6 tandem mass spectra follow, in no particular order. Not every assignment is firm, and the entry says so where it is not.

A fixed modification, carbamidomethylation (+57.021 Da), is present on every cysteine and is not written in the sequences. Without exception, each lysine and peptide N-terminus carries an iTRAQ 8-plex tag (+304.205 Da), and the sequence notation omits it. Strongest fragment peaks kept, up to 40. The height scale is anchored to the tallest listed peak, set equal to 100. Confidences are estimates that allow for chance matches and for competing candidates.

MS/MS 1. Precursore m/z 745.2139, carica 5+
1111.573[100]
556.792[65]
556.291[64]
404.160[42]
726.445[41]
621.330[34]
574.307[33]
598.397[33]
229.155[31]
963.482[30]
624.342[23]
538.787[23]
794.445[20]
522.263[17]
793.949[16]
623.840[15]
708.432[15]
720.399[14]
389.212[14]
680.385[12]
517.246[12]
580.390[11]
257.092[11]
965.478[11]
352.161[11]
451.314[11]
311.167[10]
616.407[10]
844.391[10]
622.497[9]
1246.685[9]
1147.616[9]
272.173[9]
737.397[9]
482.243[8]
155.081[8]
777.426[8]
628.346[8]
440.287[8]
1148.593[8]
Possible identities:
1) GCVVGADIAVLNLVITQIGPNTVPGLTDDQIPR picked at isotope +2 (80%)
2) GCVVGADIAVLNLVITQIGPN(+0.98)TVPGLTDDQIPR picked at isotope +1 (5%)
The 1 Da shift has two readings: isotope or deamidation.
Fragment matches, taking the likeliest candidate: 272.173 [y2], 440.287 [int(VLNL)], 522.263 [b2], 556.291 [y10²⁺], 556.792 [y10²⁺ iso1], 621.330 [b3], 628.346 [y5], 720.399 [b4], 777.426 [b5], 963.482 [b7], 1111.573 [y10], 1147.616 [b9], 1246.685 [b10]

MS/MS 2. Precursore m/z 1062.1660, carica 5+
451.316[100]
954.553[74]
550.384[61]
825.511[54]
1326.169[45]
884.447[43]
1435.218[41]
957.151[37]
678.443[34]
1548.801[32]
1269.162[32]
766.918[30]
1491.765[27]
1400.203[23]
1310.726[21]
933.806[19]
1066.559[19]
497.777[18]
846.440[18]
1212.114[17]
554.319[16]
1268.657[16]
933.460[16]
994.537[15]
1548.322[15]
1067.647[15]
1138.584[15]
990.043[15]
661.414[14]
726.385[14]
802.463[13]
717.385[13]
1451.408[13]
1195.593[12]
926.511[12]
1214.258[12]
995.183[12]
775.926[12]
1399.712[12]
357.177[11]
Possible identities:
1) YQDVLALEQSVAELHQM(+15.99)FLDFALLTEQQGELLDQIEFQVK picked at isotope +3 (80%)
2) YQDVLALEQSVAELH(+15.99)QMFLDFALLTEQQGELLDQIEFQVK picked at isotope +3 (5%)
The doubt is over which residue is modified.
Fragment matches, taking the likeliest candidate: 357.177 [int(LDQ)], 451.316 [y1], 550.384 [y2], 661.414 [y3-NH3], 678.443 [y3], 825.511 [y4], 954.553 [y5], 990.043 [y14²⁺], 994.537 [b6], 1067.647 [y6], 1138.584 [b17²⁺], 1212.114 [b18²⁺], 1268.657 [b19²⁺], 1269.162 [b19²⁺ iso1], 1310.726 [y8], 1326.169 [b20²⁺], 1399.712 [b21²⁺], 1400.203 [b21²⁺ iso1], 1435.218 [b22²⁺], 1491.765 [b23²⁺], 1548.322 [b24²⁺]

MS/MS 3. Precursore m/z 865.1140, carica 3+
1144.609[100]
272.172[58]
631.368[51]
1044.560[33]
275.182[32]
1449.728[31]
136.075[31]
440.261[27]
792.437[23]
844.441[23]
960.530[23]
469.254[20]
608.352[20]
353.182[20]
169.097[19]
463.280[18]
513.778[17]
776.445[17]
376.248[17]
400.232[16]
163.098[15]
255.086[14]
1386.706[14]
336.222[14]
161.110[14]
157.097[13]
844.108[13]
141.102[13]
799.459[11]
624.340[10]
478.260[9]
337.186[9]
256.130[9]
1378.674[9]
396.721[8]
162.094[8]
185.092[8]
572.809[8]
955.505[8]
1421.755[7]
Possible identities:
1) ASPAPASSAYGGGAPSPAP(+15.99)APAPAPR (45%)
2) ASPAPASSAYGGGAPSPAPAP(+15.99)APAPR (20%)
The doubt is over which residue is modified.
Fragment matches, taking the likeliest candidate: 136.075 [immonium Y], 141.102 [int(PA-CO)], 157.097 [int(SP-CO)], 169.097 [int(PA)], 185.092 [int(SP)], 256.130 [int(SPA)], 272.172 [y2], 337.186 [int(PAPA)], 353.182 [int(SPAP)], 376.248 [b1], 396.721 [y8²⁺], 440.261 [y4], 463.280 [b2], 572.809 [y12²⁺], 608.352 [y6], 631.368 [b4], 792.437 [y8], 799.459 [b6], 955.505 [b8-H2O], 960.530 [y10], 1044.560 [b9], 1144.609 [y12], 1378.674 [b13], 1386.706 [y16], 1449.728 [b14]

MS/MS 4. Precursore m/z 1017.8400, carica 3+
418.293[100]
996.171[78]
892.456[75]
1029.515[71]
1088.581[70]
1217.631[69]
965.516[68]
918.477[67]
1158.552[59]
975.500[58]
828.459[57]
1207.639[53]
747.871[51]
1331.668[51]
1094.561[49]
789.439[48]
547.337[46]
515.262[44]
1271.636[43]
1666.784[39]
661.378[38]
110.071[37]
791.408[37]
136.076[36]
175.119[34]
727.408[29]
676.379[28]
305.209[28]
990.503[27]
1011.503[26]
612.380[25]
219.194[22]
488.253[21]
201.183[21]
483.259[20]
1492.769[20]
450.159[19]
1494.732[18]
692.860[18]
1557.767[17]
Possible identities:
1) IENQEGLENYGDILEHTDAIM(+15.99)VAR picked at isotope +1 (99%)
Intensity explained: 91%
Bond coverage: 18 of 23
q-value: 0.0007
Fragment matches: 110.071 [immonium H], 136.076 [immonium Y], 175.119 [y1], 305.209 [tag ion], 418.293 [b1], 450.159 [int(NYGD)], 483.259 [y9-CH4SO²⁺], 515.262 [y9²⁺], 547.337 [b2], 612.380 [y6-CH4SO], 661.378 [b3], 676.379 [y6], 692.860 [y12²⁺], 727.408 [y7-CH4SO], 789.439 [b4], 791.408 [y7], 828.459 [y8-CH4SO], 892.456 [y8], 918.477 [b5], 965.516 [y9-CH4SO], 975.500 [b6], 996.171 [precursor-CH4SO³⁺], 1011.503 [precursor-H2O³⁺], 1029.515 [y9], 1088.581 [b7], 1094.561 [y10-CH4SO], 1158.552 [y10], 1207.639 [y11-CH4SO], 1217.631 [b8], 1271.636 [y11], 1331.668 [b9], 1492.769 [y14-CH4SO], 1494.732 [b10], 1666.784 [b12]

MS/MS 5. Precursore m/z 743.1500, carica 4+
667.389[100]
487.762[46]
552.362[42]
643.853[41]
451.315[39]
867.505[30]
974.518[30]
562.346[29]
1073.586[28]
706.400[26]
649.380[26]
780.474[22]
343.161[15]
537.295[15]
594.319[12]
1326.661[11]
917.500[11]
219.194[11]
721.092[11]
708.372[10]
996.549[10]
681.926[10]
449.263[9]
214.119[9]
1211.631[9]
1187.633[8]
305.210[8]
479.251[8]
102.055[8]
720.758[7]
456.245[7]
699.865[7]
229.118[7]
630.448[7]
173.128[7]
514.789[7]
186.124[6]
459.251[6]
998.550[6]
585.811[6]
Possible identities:
1) GSISGPNGVNVELLDGGTESIDTK picked at isotope +2 (99%)
Intensity explained: 69%
Bond coverage: 16 of 23
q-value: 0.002
Fragment matches: 102.055 [immonium E], 186.124 [int(VN-CO)], 214.119 [int(VN)], 229.118 [int(VE)], 305.210 [tag ion], 343.161 [int(NVE)], 449.263 [b2], 451.315 [y1], 456.245 [int(NVEL)], 552.362 [y2], 562.346 [b3], 649.380 [b4], 667.389 [y3], 706.400 [b5], 780.474 [y4], 867.505 [y5], 917.500 [b7], 974.518 [b8], 996.549 [y6], 1073.586 [b9], 1187.633 [b10], 1211.631 [y9], 1326.661 [y10]

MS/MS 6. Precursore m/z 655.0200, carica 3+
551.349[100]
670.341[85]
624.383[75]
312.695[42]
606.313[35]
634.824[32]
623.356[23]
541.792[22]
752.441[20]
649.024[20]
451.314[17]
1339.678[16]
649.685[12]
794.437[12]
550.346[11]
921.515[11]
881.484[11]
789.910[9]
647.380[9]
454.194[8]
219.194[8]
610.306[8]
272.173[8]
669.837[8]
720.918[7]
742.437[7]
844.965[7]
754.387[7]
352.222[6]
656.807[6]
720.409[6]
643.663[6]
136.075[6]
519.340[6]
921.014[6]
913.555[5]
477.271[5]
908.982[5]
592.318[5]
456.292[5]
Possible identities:
1) RIESYQ(+0.98)EGAPAAIPR (99%)
Error: -4.9 ppm
Intensity explained: 58%
Bond coverage: 9 of 14
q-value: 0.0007
Fragment matches: 136.075 [immonium Y], 272.173 [y2], 312.695 [y6²⁺], 352.222 [b3²⁺], 456.292 [y4], 477.271 [b5²⁺], 541.792 [b6²⁺], 606.313 [b7²⁺], 624.383 [y6], 634.824 [b8²⁺], 649.024 [precursor-H2O³⁺], 670.341 [b9²⁺], 752.441 [y8], 754.387 [b11²⁺], 789.910 [b12²⁺], 881.484 [y9], 1339.678 [b9]

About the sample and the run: The material is from Phaeodactylum tricornutum. Proteolysis was carried out with trypsin. Acquired on LTQ Orbitrap Velos.